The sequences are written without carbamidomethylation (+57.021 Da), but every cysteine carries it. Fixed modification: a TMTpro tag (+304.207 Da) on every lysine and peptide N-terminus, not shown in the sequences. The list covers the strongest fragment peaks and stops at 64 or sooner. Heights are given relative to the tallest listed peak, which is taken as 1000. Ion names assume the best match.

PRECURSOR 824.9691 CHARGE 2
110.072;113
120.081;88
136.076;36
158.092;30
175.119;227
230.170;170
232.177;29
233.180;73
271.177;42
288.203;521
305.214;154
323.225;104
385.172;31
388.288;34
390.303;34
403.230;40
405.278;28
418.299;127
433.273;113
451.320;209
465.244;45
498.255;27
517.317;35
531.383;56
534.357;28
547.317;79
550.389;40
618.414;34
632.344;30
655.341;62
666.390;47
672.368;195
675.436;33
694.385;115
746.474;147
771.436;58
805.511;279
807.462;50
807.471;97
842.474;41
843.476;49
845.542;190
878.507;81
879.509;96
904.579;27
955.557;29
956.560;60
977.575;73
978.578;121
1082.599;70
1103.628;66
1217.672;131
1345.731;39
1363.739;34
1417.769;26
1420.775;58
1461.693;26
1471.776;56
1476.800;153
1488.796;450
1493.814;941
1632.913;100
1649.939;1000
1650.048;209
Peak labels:
175.12	y1 +R
288.20	y2 +L
672.37	y6
771.44	y7 +V
842.47	y8 +A
955.56	y9 +L
433.27	b1 +Q
547.32	b2 +N
694.39	b3 +F
807.47	b4 +L
878.51	b5 +A
977.58	b6 +V
158.09	y1-NH3
271.18	y2-NH3
655.34	y6-NH3
405.28	a1
666.39	a3
385.17	int PASE
498.26	int PASEL
120.08	imm. F
305.21	whole tag
ID: QNFLAVPASELR
ID confidence: 99%
Close rivals: none
PTMs: only the fixed ones
Calculated mass: 1647.9269 Da
Matched intensity: 27%
Backbone bonds with an ion: 8 of 11
From protein: PGC-1 and ERR-induced regulator in muscle protein 1 (PERM1, A0A9F2R8S9)
Organism: Python bivittatus
Neutral mass: 1647.924 Da

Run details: The sample was prepared from Python bivittatus. Sample conditions: material: heart ventricle tissue; mixed: pooled feeding timepoints (TMT multiplex). The proteins were cleaved with trypsin. The mass spectrometer was Q Exactive HF-X. Processing: isotope clusters collapsed and converted to charge 1; other peaks left as measured.